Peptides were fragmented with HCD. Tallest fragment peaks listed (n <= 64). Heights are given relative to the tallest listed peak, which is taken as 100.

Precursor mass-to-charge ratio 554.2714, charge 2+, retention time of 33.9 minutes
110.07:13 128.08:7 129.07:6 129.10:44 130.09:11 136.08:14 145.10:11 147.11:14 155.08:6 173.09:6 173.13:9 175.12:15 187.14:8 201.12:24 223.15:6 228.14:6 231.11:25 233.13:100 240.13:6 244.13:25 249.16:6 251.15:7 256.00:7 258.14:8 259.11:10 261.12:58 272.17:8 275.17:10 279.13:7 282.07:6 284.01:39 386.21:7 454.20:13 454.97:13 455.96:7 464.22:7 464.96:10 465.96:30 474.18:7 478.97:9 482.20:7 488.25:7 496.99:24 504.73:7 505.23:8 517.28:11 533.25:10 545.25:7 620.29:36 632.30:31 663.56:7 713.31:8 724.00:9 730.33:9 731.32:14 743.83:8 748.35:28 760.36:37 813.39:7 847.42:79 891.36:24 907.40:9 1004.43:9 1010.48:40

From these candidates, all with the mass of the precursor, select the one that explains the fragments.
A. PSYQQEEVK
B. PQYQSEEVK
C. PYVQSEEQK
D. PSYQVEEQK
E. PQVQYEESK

PYVQSEEQK (C). Count the b and y ions that match: 2 for A, 2 for B, 9 for C, 4 for D and 2 for E.

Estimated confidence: high
Ions assigned:
- 129.10: y1-H2O
- 130.09: y1-NH3
- 136.08: imm Y
- 147.11: y1
- 228.14: int. VQ
- 233.13: a2
- 258.14: y2-NH3
- 261.12: b2
- 275.17: y2
- 386.21: y3-H2O
- 474.18: int. QSEE
- 488.25: b4
- 533.25: y4
- 620.29: y5
- 730.33: y6-H2O
- 731.32: y6-NH3
- 748.35: y6
- 847.42: y7
- 1010.48: y8